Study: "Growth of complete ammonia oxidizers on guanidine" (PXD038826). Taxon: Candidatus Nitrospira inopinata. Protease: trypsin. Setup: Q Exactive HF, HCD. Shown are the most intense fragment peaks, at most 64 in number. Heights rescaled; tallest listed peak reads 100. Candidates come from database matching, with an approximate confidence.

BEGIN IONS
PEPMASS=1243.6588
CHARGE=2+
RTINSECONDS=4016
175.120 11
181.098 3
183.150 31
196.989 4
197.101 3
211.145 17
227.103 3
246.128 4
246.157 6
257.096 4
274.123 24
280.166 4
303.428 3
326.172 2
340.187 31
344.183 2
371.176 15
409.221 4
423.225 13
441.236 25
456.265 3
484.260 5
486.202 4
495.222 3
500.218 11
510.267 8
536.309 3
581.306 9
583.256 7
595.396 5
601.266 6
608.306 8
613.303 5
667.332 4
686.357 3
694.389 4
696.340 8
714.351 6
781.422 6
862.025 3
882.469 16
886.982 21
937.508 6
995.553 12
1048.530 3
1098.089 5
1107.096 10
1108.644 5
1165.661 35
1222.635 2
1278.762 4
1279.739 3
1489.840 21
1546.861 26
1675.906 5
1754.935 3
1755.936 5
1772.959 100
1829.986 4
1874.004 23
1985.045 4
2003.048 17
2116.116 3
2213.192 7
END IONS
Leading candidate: IC(cam)PIETPEGPNIGLITSLATYAR
Assignment confidence: confident
Error: +5.8 ppm
Matched intensity: 88%
Residues whose order the peaks leave open: I1-C2, P10-I12
Peak labels:
* 175.120 = y1
* 246.157 = y2
* 409.221 = y3
* 510.267 = y4
* 581.306 = y5
* 694.389 = y6
* 781.422 = y7
* 882.469 = y8
* 995.553 = y9
* 1108.644 = y10
* 1165.661 = y11
* 1489.840 = y14
* 1546.861 = y15
* 1675.906 = y16
* 1772.959 = y17
* 886.982 = y17(2+)
* 1874.004 = y18
* 937.508 = y18(2+)
* 2003.048 = y19
* 2116.116 = y20
* 2213.192 = y21
* 1107.096 = y21(2+)
* 274.123 = b2
* 371.176 = b3
* 484.260 = b4
* 613.303 = b5
* 714.351 = b6
* 1754.935 = y17-18
* 1755.936 = y17-17
* 1985.045 = y19-18
* 1098.089 = y21-18(2+)
* 696.340 = b6-18
* 246.128 = a2
* 456.265 = a4
* 686.357 = a6
* 183.150 = internal PI-28
* 211.145 = internal PI
* 227.103 = internal PE
* 326.172 = internal IET-18
* 340.187 = internal PIE
* 344.183 = internal IET
* 441.236 = internal PIET
* 495.222 = internal PEGPN
* 500.218 = internal C(cam)PIE
* 608.306 = internal PEGPNI
* 667.332 = internal PIETPE